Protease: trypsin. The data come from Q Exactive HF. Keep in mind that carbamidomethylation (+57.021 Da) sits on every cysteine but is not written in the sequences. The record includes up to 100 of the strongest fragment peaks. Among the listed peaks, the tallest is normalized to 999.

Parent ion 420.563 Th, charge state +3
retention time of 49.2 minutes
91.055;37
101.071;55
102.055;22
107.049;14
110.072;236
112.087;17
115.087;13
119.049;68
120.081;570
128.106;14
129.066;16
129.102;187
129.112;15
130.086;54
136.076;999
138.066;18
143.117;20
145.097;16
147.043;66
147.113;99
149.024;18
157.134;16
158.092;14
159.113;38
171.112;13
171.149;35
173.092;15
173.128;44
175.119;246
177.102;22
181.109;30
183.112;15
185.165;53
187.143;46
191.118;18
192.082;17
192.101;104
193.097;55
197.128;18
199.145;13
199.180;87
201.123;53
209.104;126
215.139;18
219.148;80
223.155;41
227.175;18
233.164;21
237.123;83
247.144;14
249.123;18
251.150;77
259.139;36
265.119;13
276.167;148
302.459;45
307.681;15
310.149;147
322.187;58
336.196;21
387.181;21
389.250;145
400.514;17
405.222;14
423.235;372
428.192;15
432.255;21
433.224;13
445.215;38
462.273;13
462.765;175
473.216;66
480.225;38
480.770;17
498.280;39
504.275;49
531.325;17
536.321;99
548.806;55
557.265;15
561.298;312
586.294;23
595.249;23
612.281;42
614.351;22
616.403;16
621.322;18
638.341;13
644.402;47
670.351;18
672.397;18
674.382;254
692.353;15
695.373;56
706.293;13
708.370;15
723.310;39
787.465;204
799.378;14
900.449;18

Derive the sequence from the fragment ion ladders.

Precursor at m/z 420.563 and 3+, hence neutral mass 1258.667 Da.

y fragments, read from the C-terminus, starting with one water and one proton (19.018):
y1 175.119: +156.101 = R
y2 276.167: +101.048 = T
y3 389.250: +113.083 = L/I
y4 504.275: +115.025 = D
y5 561.298: +57.023 = G
y6 674.382: +113.084 = L/I
y7 787.465: +113.083 = L/I
Gap between the last y ion and the whole peptide (MH+): 472.21 = an open gap

b ladder from the N-terminus, baseline proton = 1.007:
b2 265.119: +264.112 = maybe T + Y; order not shown
b4 473.216: +208.097 = maybe A + H; order not shown
b5 586.294: +113.078 = L/I

Sequence with mass gaps: [gap 264.112][gap 208.097]LLGDLTR. L = Leu or Ile.

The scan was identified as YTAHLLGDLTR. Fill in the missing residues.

264.112 = YT (calculated 264.111)
208.097 = AH (calculated 208.096)
Whole peptide: calculated 1258.667 Da, measured 1258.667.

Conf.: 99%
Interpreted peaks: 110.072 = imm. H; 112.087 = imm. R-NH3; 129.112 = imm. R; 136.076 = imm. Y; 143.117 = LG-CO internal; 145.097 = TA-CO internal; 158.092 = y1-NH3; 171.112 = LG internal; 173.092 = TA internal; 175.119 = y1; 181.109 = AH-CO internal; 187.143 = LT-CO internal; 197.128 = LT-H2O internal; 199.180 = LL-CO internal; 209.104 = AH internal; 215.139 = LT internal; 223.155 = HL-CO internal; 227.175 = LL internal; 237.123 = a2; 251.150 = HL internal; 259.139 = y2-NH3; 265.119 = b2; 276.167 = y2; 310.149 = TAH internal; 322.187 = AHL internal; 389.250 = y3; 445.215 = a4; 462.765 = y8^2+; 473.216 = b4; 498.280 = y9^2+; 504.275 = y4; 548.806 = y10^2+; 561.298 = y5; 586.294 = b5; 674.382 = y6; 787.465 = y7
Likely also present: KM[Oxidation]GFDQLFTR (3+, m/z 420.21): 423.235 = y3; 480.225 = b4; 536.321 = y4; 595.249 = b5; 723.310 = b6